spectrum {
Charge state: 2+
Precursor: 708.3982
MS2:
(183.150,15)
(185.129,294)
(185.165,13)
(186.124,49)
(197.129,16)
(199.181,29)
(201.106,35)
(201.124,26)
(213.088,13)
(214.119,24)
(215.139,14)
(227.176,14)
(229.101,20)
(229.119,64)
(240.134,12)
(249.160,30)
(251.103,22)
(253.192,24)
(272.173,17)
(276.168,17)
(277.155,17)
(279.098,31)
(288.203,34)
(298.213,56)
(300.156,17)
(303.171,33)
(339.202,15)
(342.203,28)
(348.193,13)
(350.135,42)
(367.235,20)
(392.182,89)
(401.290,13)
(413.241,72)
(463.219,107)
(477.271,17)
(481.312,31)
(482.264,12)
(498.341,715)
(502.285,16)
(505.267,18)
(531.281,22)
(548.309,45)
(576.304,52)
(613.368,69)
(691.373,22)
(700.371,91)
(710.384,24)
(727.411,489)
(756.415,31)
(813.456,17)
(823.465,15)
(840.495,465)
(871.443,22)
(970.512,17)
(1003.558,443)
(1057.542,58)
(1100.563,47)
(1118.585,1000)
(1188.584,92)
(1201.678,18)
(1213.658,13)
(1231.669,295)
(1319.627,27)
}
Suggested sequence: ALIDYLNDPLLR
Probability: 99%
Other contenders: none in contention
Error: -0.1 ppm
Cleavages seen: 9 of 11
From protein: Probable alpha-1,6-mannosyltransferase MNN11 (MNN11, P46985)
Location: 316-327
Organism: Saccharomyces cerevisiae
Observed mass: 1414.782 Da
Order not shown by the fragments: A1-L2, L11-R12
Peak labels: b2 at 185.129, int(LI-CO) at 199.181, int(ID-CO) at 201.124, int(DP) at 213.088, int(LI) at 227.176, int(ID) at 229.119, int(YL-CO) at 249.160, int(DY-CO) at 251.103, int(YL) at 277.155, int(DY) at 279.098, y2 at 288.203, b3 at 298.213, int(LID) at 342.203, int(IDY) at 392.182, y3 at 401.290, b4 at 413.241, y4-NH3 at 481.312, y4 at 498.341, y8(2+) at 502.285, int(LIDY) at 505.267, a5 at 548.309, b5 at 576.304, y5 at 613.368, y6-NH3 at 710.384, y6 at 727.411, y7-NH3 at 823.465, y7 at 840.495, y8 at 1003.558, y9 at 1118.585, y10-H2O at 1213.658, y10 at 1231.669

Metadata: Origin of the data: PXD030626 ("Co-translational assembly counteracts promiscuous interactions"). Taxonomy: Saccharomyces cerevisiae. Experimental condition: material: affinity pull-down eluate. Enzyme used for proteolysis: trypsin. Tandem mass spectra were obtained on Orbitrap Fusion Lumos. The software merged each recognised isotope cluster into one peak at charge 1.